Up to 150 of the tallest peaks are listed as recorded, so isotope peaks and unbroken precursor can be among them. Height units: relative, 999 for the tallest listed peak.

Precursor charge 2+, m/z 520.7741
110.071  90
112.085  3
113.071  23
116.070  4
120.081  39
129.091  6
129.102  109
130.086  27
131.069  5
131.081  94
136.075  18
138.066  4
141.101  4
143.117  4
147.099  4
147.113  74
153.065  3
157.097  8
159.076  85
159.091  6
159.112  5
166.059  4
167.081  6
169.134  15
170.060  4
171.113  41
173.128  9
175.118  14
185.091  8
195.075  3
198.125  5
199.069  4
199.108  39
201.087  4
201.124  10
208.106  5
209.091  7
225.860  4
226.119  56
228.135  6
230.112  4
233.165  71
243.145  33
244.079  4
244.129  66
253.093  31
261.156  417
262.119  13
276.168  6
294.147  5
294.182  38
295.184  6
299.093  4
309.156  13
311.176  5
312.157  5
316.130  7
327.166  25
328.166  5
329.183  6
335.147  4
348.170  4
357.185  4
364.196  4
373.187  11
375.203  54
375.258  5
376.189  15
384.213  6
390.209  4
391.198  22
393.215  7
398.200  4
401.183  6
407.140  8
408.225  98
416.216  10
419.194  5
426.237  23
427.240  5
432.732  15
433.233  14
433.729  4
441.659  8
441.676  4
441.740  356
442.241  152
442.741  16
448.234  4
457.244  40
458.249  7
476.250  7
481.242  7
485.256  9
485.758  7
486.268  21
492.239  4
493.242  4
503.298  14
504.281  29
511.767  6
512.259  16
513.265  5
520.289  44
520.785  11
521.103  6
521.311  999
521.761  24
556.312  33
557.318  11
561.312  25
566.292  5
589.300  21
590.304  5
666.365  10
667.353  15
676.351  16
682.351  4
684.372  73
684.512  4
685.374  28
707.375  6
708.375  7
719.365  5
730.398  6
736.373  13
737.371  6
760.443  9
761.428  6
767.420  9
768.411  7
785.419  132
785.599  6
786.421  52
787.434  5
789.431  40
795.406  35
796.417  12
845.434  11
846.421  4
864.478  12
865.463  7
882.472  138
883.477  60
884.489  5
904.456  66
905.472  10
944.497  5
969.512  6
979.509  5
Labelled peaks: 147.113 [y1] | 294.182 [y2] | 457.244 [y3] | 556.312 [y4] | 684.372 [y5] | 785.419 [y6] | 393.215 [y6++] | 882.472 [y7] | 441.740 [y7++] | 969.512 [y8] | 485.256 [y8++] | 159.076 [b2] | 129.102 [y1-H2O] | 130.086 [y1-NH3] | 276.168 [y2-H2O] | 432.732 [y7-H2O++] | 476.250 [y8-H2O++] | 566.292 [b6-H2O] | 131.081 [a2] | 228.135 [a3] | 511.767 [precursor-H2O++] | 512.259 [precursor-NH3++] | 157.097 [internal SP-CO] | 167.081 [internal SP-H2O] | 171.113 [internal PT-CO] | 185.091 [internal SP] | 199.108 [internal PT] | 230.112 [internal TQ] | 309.156 [internal PTQ-H2O] | 327.166 [internal PTQ] | 329.183 [internal TQV] | 391.198 [internal QVY] | 426.237 [internal PTQV] | 589.300 [internal PTQVY] | 120.081 [imm F] | 136.075 [imm Y] | 295.184 [y2 M+1] | 427.240 [internal PTQV M+1] | 433.233 [y7-H2O++ M+1] | 442.241 [y7++ M+1] | 442.741 [y7++ M+2] | 458.249 [y3 M+1] | 485.758 [y8++ M+1] | 557.318 [y4 M+1] | 590.304 [internal PTQVY M+1] | 685.374 [y5 M+1] | 786.421 [y6 M+1] | 883.477 [y7 M+1]
Proposed peptide: ASPTQVYFK
How sure: 0.99
PTMs: none; Cleavages seen: 8 of 8; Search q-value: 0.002; Measured neutral mass: 1039.534 Da; Termini: one end was not made by the enzyme

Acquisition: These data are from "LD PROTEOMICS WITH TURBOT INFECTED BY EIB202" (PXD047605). Sampled organism(s): Scophthalmus maximus. The sample: material: liver lipid droplets; time: 48 hours post-injection; treatment: PBS injection (control). Digested with trypsin. Instrument used: Q Exactive HF. Fragmentation used: HCD.